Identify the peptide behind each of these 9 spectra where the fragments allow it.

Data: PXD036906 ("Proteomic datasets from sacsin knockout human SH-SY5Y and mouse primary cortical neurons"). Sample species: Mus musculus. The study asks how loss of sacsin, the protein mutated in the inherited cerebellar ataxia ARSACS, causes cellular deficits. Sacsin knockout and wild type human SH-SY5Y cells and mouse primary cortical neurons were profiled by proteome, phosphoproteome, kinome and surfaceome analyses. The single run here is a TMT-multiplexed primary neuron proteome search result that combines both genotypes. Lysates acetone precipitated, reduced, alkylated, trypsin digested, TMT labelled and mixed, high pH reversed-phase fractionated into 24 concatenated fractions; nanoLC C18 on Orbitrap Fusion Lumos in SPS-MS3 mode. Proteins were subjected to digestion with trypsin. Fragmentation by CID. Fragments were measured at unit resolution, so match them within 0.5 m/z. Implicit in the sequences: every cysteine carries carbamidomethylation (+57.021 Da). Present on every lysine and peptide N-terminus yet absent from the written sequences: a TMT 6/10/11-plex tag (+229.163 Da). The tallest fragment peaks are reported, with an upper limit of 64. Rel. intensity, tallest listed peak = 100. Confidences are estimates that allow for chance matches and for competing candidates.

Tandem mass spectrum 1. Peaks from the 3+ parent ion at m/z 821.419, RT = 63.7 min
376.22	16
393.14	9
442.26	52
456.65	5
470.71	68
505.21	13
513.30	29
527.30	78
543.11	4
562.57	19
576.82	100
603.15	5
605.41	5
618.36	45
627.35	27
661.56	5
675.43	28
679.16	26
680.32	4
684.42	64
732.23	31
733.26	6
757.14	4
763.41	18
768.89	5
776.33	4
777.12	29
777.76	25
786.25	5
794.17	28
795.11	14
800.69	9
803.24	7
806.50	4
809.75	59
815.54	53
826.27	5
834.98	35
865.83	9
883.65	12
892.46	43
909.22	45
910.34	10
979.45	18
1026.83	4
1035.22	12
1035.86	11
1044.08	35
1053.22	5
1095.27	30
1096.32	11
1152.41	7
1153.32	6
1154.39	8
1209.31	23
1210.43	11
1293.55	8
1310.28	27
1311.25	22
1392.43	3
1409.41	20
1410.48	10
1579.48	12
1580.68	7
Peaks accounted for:
* 442.26 = b2
* 527.30 = a3 or y10-H3PO4 2+
* 576.82 = y10 2+ or b9 2+
* 605.41 = b10 2+
* 627.35 = y11 2+
* 684.42 = b12 2+ or y13 2+
* 777.12 = y15 2+
* 794.17 = b5-H2O
* 795.11 = b5-H2O M+1
* 800.69 = b15-H2O 2+
* 803.24 = y7-H3PO4
* 809.75 = b15 2+
* 815.54 = precursor-H2O 3+
* 909.22 = b6
* 910.34 = b6 M+1
* 1152.41 = b9
* 1153.32 = b9 M+1
* 1209.31 = b10
* 1210.43 = b10 M+1
* 1310.28 = y12
* 1311.25 = y12 M+1
What it could be:
  VLLTRPGEGGTGPPGPPLT(ph)T(ph)R [35%]
  VLLTRPGEGGT(ph)GPPGPPLTT(ph)R [15%]
  VLLTRPGEGGT(ph)GPPGPPLT(ph)TR [10%]
  none of these [40%]
Too few site-determining ions to place the modification firmly.

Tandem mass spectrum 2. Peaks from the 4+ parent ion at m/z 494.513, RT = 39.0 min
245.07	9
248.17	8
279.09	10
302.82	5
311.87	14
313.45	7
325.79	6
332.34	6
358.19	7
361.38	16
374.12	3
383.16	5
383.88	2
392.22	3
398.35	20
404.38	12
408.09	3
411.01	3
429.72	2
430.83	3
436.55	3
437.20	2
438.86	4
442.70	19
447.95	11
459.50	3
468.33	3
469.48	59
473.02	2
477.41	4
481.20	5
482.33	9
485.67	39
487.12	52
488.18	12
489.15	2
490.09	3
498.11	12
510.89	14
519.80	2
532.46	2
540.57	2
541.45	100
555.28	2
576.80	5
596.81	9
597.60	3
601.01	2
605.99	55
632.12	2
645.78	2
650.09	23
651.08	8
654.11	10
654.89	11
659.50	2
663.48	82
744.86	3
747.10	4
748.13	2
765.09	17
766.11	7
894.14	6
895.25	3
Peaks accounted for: no assignments
What it could be: none found

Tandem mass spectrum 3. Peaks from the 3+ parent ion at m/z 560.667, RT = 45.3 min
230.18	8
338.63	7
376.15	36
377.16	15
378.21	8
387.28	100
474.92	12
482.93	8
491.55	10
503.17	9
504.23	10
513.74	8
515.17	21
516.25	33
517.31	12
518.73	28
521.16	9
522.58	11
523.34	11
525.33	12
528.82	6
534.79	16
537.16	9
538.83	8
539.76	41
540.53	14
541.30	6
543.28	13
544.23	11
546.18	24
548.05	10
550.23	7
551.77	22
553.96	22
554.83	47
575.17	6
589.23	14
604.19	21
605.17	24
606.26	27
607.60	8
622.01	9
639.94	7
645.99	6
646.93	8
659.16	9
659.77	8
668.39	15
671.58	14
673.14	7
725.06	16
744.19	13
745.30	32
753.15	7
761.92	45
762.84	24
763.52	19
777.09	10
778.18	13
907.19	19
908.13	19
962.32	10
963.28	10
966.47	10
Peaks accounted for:
* 387.28 = b3 2+
* 503.17 = y5
* 539.76 = b6 2+
* 554.83 = precursor-H2O 3+
* 589.23 = b7 2+
* 668.39 = b9 2+
* 725.06 = b10 2+
* 745.30 = a3
What it could be:
  KADFSAVGTIGR [55%]
  none of these [45%]

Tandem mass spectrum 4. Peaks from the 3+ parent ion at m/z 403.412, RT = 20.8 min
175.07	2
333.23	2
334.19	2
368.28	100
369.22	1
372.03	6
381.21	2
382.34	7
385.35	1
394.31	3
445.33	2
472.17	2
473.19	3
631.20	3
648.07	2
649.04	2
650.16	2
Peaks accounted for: no assignments
What it could be: no confident match

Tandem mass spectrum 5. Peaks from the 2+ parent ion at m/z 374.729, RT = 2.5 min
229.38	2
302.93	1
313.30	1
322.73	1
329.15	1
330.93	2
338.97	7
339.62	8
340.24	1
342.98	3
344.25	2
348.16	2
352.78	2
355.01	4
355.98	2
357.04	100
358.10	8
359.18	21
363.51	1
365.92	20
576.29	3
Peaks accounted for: no assignments
What it could be: unknown

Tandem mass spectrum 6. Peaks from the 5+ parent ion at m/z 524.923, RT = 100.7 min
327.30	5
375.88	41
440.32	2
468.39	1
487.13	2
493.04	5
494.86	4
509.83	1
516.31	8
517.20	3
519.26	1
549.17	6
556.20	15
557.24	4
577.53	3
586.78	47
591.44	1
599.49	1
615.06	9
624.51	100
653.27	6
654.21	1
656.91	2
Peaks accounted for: no assignments
What it could be: unidentified

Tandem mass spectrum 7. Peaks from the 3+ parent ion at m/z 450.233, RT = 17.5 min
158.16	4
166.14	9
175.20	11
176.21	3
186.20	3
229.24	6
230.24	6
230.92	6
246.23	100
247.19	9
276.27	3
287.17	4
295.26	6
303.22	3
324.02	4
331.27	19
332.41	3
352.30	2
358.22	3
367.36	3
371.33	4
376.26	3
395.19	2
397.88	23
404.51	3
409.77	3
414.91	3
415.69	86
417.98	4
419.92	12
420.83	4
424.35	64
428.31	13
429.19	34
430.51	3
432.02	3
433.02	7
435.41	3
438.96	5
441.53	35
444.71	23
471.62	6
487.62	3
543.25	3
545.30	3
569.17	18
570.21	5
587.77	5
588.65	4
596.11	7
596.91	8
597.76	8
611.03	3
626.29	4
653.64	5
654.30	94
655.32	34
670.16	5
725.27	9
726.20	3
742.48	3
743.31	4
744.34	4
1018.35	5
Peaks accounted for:
* 158.16 = y1-NH3
* 166.14 = y2 2+
* 175.20 = y1
* 295.26 = y4 2+
* 331.27 = y2
* 358.22 = b1
* 444.71 = precursor-H2O 3+
What it could be:
  QLCEEERR [75%]
  none of these [25%]

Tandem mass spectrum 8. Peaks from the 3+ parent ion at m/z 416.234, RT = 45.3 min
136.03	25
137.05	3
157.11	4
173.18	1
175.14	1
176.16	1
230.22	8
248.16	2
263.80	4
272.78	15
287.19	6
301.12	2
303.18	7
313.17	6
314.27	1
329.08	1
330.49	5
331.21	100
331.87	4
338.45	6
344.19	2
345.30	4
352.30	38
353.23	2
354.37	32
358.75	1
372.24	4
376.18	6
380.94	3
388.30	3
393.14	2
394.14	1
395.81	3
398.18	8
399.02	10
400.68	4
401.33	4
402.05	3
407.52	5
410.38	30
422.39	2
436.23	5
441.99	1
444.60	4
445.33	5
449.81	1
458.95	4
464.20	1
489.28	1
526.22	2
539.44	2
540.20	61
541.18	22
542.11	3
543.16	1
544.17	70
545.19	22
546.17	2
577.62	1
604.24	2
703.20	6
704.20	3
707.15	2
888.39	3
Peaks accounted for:
* 272.78 = b3 2+ or y6-NH3 3+
* 313.17 = y2-H2O
* 331.21 = y2
* 352.30 = y5 2+
* 398.18 = b2-NH3
* 410.38 = precursor-H2O 3+
* 445.33 = y7 2+
* 544.17 = b3
* 545.19 = b3 M+1
* 703.20 = y5
* 704.20 = y5 M+1
What it could be:
  QGEMLQRR [50%]
  none of these [50%]

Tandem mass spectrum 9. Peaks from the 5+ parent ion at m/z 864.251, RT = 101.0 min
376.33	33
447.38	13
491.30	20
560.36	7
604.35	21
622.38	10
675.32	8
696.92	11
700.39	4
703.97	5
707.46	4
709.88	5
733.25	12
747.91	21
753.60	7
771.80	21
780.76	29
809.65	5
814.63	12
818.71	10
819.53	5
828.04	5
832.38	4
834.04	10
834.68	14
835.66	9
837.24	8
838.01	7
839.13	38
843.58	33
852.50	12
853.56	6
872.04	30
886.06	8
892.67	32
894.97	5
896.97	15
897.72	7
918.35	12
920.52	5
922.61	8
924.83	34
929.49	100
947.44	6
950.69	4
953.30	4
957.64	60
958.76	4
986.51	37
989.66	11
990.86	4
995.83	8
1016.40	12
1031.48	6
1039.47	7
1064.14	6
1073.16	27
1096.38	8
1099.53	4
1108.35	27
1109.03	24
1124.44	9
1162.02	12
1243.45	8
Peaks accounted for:
* 376.33 = y1
* 491.30 = y2 or b2
* 560.36 = b3-H2O
* 604.35 = y3
* 747.91 = b12 2+ or b18 3+
* 780.76 = b19 3+
* 894.97 = b14 2+
* 947.44 = y6
* 986.51 = b16-H2O 2+
* 989.66 = y14 2+
* 1064.14 = b17 2+
* 1096.38 = y16 2+
* 1124.44 = b27 3+
What it could be:
  NFSAGTSDRESIFFNSHNVSKPESSSVLTELDK [90%]